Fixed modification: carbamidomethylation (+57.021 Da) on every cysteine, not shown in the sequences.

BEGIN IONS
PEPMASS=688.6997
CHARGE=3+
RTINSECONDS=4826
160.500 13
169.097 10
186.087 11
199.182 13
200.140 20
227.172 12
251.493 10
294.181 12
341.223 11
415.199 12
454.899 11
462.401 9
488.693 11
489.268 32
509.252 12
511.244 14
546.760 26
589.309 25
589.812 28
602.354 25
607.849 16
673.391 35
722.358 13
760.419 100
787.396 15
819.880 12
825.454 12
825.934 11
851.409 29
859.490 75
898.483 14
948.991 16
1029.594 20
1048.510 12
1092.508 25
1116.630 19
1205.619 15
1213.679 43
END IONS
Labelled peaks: 489.268: y5 | 602.354: y6 +L | 673.391: y7 +A | 760.419: y8 +S | 859.490: y9 +V | 1029.594: y11 +GI | 1116.630: y12 +S | 1213.679: y13 +P | 825.454: y17++ | 169.097: b2 +AP | 415.199: b4 +M[Oxidation]V | 722.358: b7 +LGH | 851.409: b8 +E | 1092.508: b11 +PSG | 546.760: b11++ | 1205.619: b12 +I | 509.252: b10-H2O++
Possible identities: {"APM[Oxidation]VLGHEPSGIVSALGEGVK": "99%"}
Mods: oxidation on M3; Molecular formula: C90H150N24O29S; Theoretical neutral mass: 2063.0721 Da; Cleavages seen: 12 of 20; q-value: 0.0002; Species: Ramazzottius varieornatus; Observed mass: 2063.077 Da; Stretches of unproven order: A1-P2, M3-V4, L5-H7, G17-K21

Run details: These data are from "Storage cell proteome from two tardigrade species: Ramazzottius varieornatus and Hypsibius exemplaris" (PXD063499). Species in the dataset: Ramazzottius varieornatus and Hypsibius exemplaris. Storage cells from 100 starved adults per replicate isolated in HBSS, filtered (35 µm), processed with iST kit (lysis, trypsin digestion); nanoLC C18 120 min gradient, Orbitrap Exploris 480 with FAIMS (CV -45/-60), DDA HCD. Experimental condition: material: storage cells; treatment: starved 48 h. The protease used was trypsin. The mass spectrometer used was Orbitrap Exploris 480, with HCD as the fragmentation method.